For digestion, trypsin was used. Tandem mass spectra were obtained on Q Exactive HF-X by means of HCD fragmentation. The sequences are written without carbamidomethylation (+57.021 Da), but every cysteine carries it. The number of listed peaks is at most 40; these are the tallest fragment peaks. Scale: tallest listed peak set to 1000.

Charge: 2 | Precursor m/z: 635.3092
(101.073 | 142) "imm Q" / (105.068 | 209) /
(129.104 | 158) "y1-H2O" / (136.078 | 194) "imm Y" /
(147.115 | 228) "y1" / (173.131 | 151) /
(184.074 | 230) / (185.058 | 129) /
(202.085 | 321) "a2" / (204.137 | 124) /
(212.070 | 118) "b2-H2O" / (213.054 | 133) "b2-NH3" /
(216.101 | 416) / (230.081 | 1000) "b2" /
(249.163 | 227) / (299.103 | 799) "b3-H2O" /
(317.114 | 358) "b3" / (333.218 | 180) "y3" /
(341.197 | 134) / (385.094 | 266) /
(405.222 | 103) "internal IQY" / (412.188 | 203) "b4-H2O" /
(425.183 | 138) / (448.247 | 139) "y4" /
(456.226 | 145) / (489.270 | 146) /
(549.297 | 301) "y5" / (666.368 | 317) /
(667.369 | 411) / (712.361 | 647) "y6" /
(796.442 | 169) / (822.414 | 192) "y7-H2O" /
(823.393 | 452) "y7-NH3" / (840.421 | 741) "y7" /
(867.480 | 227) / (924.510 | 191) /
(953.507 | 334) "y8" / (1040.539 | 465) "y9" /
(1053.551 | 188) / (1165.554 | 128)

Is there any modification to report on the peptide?
No modifications to list.

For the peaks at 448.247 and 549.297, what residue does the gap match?
With a residue mass of 101.048, threonine (T) matches the gap of 101.050.

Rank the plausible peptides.
NDSIQYTDSVK (confident, 99%)

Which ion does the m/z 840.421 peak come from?
m/z 840.421 is identified as y7, representing the last 7 residues (QYTDSVK), charge 1+.

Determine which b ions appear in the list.
b2 and b3.

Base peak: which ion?
At m/z 230.081: b2, corresponding to the first 2 residues (ND), charge 1+.